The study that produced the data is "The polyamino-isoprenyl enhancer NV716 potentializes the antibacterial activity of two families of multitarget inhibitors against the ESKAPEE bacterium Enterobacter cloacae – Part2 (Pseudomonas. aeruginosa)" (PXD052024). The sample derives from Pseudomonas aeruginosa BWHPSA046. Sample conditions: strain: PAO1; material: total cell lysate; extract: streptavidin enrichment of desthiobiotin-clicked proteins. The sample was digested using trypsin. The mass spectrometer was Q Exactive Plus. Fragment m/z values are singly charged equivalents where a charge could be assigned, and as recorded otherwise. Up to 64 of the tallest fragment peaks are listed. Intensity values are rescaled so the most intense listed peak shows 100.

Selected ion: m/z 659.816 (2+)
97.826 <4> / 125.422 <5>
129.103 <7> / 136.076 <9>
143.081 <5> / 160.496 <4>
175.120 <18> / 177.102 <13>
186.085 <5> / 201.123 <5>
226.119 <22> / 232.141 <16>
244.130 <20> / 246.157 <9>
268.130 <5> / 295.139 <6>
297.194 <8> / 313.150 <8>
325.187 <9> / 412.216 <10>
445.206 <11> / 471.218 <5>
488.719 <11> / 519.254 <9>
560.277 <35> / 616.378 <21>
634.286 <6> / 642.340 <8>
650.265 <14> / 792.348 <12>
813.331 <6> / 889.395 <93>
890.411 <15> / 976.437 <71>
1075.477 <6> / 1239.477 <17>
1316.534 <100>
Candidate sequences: {"AATVSPSADTADGR": 0.99}
Mods: none; Chemical formula: C52H87N17O23; Explained intensity: 51%; Cleavages seen: 9 of 13; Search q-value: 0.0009; Protein match: N-succinylarginine dihydrolase (astB, O50175); Protein positions: 111-124; Species: Pseudomonas aeruginosa; Neutral mass: 1317.617 Da; Termini: one end was not made by the enzyme; Residues the ladder does not order: S7-A8, T10-D12
Assigned peaks:
97.826 <4> ? / 125.422 <5> ?
129.103 <7> ? / 136.076 <9> ?
143.081 <5> b2 / 160.496 <4> ?
175.120 <18> y1 / 177.102 <13> ?
186.085 <5> ? / 201.123 <5> internal-TV
226.119 <22> b3-H2O / 232.141 <16> y2
244.130 <20> b3 / 246.157 <9> ?
268.130 <5> ? / 295.139 <6> ?
297.194 <8> ? / 313.150 <8> ?
325.187 <9> b4-H2O / 412.216 <10> b5-H2O
445.206 <11> y9++ / 471.218 <5> ?
488.719 <11> y10++ / 519.254 <9> y5
560.277 <35> ? / 616.378 <21> ?
634.286 <6> y6 / 642.340 <8> ?
650.265 <14> ? / 792.348 <12> y8
813.331 <6> ? / 889.395 <93> y9
890.411 <15> ? / 976.437 <71> y10
1075.477 <6> ? / 1239.477 <17> ?
1316.534 <100> ?